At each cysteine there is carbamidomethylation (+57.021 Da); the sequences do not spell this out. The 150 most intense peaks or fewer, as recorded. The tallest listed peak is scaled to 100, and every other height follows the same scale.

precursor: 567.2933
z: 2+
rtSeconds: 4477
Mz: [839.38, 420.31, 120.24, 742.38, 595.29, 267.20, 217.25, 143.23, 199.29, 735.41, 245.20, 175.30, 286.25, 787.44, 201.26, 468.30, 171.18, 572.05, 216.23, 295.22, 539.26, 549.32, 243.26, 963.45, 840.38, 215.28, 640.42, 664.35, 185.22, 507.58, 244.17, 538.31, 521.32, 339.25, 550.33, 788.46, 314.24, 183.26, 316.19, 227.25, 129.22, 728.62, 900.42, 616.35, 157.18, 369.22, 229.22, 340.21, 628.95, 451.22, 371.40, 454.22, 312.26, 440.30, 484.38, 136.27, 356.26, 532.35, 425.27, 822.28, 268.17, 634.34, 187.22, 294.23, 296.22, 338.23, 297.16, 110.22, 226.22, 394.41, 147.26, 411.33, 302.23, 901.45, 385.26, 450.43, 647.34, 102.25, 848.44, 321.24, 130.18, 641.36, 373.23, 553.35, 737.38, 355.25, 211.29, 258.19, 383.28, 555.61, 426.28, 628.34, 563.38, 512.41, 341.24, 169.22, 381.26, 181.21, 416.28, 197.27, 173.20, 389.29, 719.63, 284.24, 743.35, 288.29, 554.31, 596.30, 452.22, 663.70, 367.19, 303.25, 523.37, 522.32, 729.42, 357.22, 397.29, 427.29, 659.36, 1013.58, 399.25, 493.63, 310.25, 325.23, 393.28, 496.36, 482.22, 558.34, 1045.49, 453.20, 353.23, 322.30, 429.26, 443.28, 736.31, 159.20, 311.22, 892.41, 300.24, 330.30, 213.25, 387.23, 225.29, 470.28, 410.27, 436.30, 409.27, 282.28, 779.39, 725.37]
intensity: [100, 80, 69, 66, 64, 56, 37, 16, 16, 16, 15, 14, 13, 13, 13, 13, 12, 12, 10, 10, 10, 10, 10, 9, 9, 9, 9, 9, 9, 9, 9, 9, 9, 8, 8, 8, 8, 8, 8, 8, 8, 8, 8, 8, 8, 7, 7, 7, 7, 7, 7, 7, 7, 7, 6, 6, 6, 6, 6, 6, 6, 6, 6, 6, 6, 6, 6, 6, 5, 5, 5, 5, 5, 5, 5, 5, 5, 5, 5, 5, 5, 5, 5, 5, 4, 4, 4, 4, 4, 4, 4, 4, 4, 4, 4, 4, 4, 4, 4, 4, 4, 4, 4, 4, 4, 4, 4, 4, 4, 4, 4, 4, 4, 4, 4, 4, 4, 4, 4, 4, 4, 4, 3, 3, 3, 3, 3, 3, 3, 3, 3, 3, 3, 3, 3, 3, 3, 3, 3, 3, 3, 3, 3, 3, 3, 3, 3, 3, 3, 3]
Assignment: FFPFGSLYR (0.99)
Modified residues: none
Molecular formula: C58H76N12O12
Explained intensity: 33%
Cleavages seen: 6 of 8
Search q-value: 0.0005
Protein: Uncharacterized protein (SPN3US_0005, G5DE98)
Taxon: Salmonella phage
Measured neutral mass: 1132.572 Da
Peak annotations:
* 839.38 = y7
* 420.31 = y7^2
* 742.38 = y6
* 595.29 = y5
* 267.20 = a2
* 295.22 = b2
* 539.26 = b4
* 840.38 = y7 isotope
* 538.31 = y4
* 521.32 = b4-H2O or y4-NH3
* 451.22 = y3
* 338.23 = y2
* 743.35 = y6 isotope
* 725.37 = y6-NH3

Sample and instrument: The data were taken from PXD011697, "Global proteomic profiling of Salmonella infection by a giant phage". Sample: Salmonella phage SPN3US. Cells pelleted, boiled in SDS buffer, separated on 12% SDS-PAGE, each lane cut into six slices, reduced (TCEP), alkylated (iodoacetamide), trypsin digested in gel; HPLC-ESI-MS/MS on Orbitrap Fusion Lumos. Recorded for this sample: material: cells; medium: M9CA medium with glucose. The peptides result from digestion with trypsin. MS used: Orbitrap Fusion Lumos. Fragments were measured at unit resolution, so match them within 0.5 m/z.